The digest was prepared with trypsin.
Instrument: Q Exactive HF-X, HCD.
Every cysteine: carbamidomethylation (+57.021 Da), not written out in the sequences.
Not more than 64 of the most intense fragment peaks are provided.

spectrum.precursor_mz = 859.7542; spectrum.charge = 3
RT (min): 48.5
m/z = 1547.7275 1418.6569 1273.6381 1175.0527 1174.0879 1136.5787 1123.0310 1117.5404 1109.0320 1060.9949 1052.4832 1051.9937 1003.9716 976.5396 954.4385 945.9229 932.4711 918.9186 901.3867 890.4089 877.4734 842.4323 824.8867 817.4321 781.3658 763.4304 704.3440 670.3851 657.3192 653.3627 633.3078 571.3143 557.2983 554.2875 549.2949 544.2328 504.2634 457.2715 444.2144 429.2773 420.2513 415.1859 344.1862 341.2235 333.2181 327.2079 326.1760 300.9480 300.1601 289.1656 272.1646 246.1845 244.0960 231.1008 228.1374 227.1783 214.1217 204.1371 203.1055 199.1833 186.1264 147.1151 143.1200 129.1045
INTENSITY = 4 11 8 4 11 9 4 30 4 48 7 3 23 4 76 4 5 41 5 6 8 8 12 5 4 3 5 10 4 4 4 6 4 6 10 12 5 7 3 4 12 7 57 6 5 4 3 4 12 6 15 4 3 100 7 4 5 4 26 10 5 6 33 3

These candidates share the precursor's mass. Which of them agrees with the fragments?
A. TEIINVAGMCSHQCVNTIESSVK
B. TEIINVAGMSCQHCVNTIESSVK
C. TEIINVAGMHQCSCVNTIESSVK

B

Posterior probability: 99%
Peaks accounted for: 129.1045: y1-H2O | 147.1151: y1 | 186.1264: NV-CO internal | 199.1833: II-CO internal | 203.1055: a2 | 214.1217: NV internal | 227.1783: II internal | 228.1374: IN internal | 231.1008: b2 | 246.1845: y2 | 326.1760: b3-H2O | 327.2079: INV internal | 333.2181: y3 | 341.2235: IIN internal | 344.1862: b3 | 420.2513: y4 | 429.2773: a4 | 457.2715: b4 | 549.2949: y5 | 554.2875: b5-NH3 | 571.3143: b5 | 653.3627: b6-NH3 | 670.3851: b6 | 763.4304: y7 | 781.3658: y13 2+ | 824.8867: y14 2+ | 877.4734: y8 | 890.4089: y15 2+ | 918.9186: y16 2+ | 945.9229: y17-NH3 2+ | 954.4385: y17 2+ | 976.5396: y9 | 1003.9716: y18 2+ | 1051.9937: y19-H2O 2+ | 1052.4832: y19-NH3 2+ | 1060.9949: y19 2+ | 1109.0320: y20-NH3 2+ | 1117.5404: y20 2+ | 1123.0310: b20 2+ | 1136.5787: y10 | 1174.0879: y21 2+ | 1273.6381: y11